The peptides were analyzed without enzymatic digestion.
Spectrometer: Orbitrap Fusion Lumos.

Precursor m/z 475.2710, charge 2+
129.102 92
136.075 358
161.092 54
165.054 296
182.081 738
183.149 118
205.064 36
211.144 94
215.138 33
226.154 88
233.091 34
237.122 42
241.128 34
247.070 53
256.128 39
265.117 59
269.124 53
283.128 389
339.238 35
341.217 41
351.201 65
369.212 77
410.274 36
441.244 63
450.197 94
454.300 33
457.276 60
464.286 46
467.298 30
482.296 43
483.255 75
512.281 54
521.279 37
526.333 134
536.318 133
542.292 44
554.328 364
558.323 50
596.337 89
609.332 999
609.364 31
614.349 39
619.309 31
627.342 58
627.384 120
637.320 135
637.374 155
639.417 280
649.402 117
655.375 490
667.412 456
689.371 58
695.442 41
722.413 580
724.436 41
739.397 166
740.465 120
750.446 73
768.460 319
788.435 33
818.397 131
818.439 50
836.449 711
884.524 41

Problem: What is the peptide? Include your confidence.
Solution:
* LPKAGSITY (confidence 99%)

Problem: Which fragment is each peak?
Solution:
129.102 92 ?
136.075 358 Y immonium
161.092 54 ?
165.054 296 ?
182.081 738 y1
183.149 118 a2
205.064 36 ?
211.144 94 b2
215.138 33 internal IT
226.154 88 internal PK
233.091 34 ?
237.122 42 ?
241.128 34 ?
247.070 53 ?
256.128 39 ?
265.117 59 y2-H2O
269.124 53 ?
283.128 389 y2
339.238 35 b3
341.217 41 ?
351.201 65 ?
369.212 77 ?
410.274 36 b4
441.244 63 internal PKAGS
450.197 94 ?
454.300 33 ?
457.276 60 ?
464.286 46 ?
467.298 30 b5
482.296 43 ?
483.255 75 ?
512.281 54 ?
521.279 37 ?
526.333 134 a6
536.318 133 b6-H2O
542.292 44 ?
554.328 364 b6
558.323 50 ?
596.337 89 ?
609.332 999 ?
609.364 31 ?
614.349 39 ?
619.309 31 ?
627.342 58 ?
627.384 120 ?
637.320 135 ?
637.374 155 ?
639.417 280 a7
649.402 117 b7-H2O
655.375 490 ?
667.412 456 b7
689.371 58 ?
695.442 41 ?
722.413 580 ?
724.436 41 ?
739.397 166 y7
740.465 120 a8
750.446 73 b8-H2O
768.460 319 b8
788.435 33 ?
818.397 131 ?
818.439 50 y8-H2O
836.449 711 y8
884.524 41 ?

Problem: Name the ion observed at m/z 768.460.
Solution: mz=768.460; ion=b8; description=the first 8 residues (LPKAGSIT), charge 1+